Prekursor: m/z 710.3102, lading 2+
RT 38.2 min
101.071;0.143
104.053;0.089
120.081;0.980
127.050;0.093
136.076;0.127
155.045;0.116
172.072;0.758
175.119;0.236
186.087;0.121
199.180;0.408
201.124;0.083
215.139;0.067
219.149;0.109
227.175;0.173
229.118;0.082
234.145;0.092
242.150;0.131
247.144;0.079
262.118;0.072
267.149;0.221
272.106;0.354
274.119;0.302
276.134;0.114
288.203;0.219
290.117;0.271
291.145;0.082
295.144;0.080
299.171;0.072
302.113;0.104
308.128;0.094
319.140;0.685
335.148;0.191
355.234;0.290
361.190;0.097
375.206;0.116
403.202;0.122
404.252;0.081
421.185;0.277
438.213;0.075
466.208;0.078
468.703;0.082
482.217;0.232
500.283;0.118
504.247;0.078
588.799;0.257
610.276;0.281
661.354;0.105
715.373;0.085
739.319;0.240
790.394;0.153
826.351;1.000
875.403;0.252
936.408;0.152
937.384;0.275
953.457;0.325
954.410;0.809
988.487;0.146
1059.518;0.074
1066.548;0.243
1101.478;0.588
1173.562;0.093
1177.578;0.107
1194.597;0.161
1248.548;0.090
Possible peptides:
* GNFFQSEQFC[Carbamidomethyl]R (prob. 99%)
Modified residues: carbamidomethylation on C10 | Formula: C62H86N18O19S | Source protein: C-type lectin domain-containing protein (PSYICH_LOCUS13398, A0A9P0D610) | Protein's organism: Psylliodes chrysocephalus | Measured neutral mass: 1418.606 Da | Order not fixed by the main ion series: G1-N2
Annotation: 175.119 = y1; 335.148 = y2; 482.217 = y3; 610.276 = y4; 739.319 = y5; 826.351 = y6; 954.410 = y7; 1101.478 = y8; 1248.548 = y9; 172.072 = b2; 319.140 = b3; 466.208 = b4; 937.384 = y7-17; 468.703 = y7-18^2; 155.045 = b2-17; 302.113 = b3-17; 291.145 = a3; 438.213 = a4; 262.118 = int NF; 267.149 = int FF-28; 276.134 = int FQ; 295.144 = int FF; 101.071 = Imm-Q; 120.081 = Imm-F
Looks chimeric with: IIQLYEEQGISK/2 at m/z 710.89, with 227.175 = b2; 234.145 = y2; 355.234 = b3; 404.252 = y4; 661.354 = y6; 790.394 = y7; 953.457 = y8; 1066.548 = y9; 1194.597 = y10

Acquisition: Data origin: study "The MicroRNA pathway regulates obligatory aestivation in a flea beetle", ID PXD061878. Taxonomy: Psylliodes chrysocephalus. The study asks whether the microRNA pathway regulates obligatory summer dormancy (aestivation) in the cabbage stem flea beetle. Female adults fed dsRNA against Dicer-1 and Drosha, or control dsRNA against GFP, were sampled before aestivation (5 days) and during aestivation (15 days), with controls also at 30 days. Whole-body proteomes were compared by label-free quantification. Sample details: material: whole body, adult females (pool of 4). The protease here was trypsin. Spectra from Q Exactive, fragmentation method HCD.